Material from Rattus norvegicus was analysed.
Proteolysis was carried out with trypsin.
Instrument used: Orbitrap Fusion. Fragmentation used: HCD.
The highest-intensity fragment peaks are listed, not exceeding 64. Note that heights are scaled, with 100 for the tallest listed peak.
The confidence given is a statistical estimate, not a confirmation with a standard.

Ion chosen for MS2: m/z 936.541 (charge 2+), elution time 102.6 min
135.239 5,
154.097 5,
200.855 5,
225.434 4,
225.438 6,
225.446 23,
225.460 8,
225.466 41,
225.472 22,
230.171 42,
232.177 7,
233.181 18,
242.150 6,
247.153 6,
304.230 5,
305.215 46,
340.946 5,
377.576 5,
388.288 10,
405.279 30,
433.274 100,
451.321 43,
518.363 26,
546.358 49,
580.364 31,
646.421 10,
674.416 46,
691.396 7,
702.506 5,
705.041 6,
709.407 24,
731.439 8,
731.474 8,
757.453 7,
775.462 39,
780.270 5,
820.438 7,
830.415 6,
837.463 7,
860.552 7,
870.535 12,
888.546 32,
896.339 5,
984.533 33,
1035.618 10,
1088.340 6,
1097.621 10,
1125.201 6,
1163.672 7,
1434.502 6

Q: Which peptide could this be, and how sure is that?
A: [+304.2071]-QLQTLFQEEK[+304.2071], probability 99%

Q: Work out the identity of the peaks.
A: 242.150 [LQ internal]; 305.215 [intact tag]; 405.279 [a1+]; 433.274 [b1+]; 451.321 [y1+]; 518.363 [a2+]; 546.358 [b2+]; 580.364 [y2+]; 646.421 [a3+]; 674.416 [b3+]; 691.396 [y3-H2O+]; 709.407 [y3+]; 757.453 [b4-H2O+]; 775.462 [b4+]; 820.438 [y4-NH3+]; 837.463 [y4+]; 860.552 [a5+]; 870.535 [b5-H2O+]; 888.546 [b5+]; 984.533 [y5+]; 1035.618 [b6+]; 1097.621 [y6+]; 1163.672 [b7+]

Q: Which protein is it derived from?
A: UDP-glucose:glycoprotein glucosyltransferase 1 (Uggt1, Q9JLA3), residues 1522 to 1531 (other genes whose proteins hold it: 1).

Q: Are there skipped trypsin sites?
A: No missed sites.

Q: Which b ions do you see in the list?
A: b1, b2, b3, b4, b5, b6 and b7.

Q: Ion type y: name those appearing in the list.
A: y1, y2, y3, y4, y5 and y6.